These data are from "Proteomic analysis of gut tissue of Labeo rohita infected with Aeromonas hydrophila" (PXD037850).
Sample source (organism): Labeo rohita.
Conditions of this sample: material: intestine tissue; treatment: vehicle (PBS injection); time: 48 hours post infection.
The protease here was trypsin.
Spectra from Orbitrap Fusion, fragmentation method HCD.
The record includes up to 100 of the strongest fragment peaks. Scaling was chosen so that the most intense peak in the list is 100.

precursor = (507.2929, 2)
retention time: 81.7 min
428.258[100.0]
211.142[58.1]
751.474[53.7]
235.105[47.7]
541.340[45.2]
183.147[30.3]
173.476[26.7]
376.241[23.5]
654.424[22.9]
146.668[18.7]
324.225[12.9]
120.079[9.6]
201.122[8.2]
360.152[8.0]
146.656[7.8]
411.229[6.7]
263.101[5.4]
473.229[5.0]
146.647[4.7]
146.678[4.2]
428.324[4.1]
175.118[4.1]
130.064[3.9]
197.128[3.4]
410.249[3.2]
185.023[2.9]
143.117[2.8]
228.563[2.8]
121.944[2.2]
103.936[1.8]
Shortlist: {"DFPLIPVGR": "99%"}
Modified residues: none
Molecular formula: C48H76N12O12
Backbone bonds with an ion: 5 of 8
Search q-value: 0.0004
Precursor neutral mass: 1012.571 Da
Order not fixed by the main ion series: D1-F2, P6-G8
What each peak is:
mz,ion
120.079,immonium F
175.118,y1
183.147,int(PL-CO)
197.128,int(PV)
211.142,int(PL)
235.105,a2
263.101,b2
324.225,int(PLI)
360.152,b3
376.241,y7 2+
410.249,y4-H2O
411.229,y4-NH3
428.258,y4
541.340,y5
654.424,y6
751.474,y7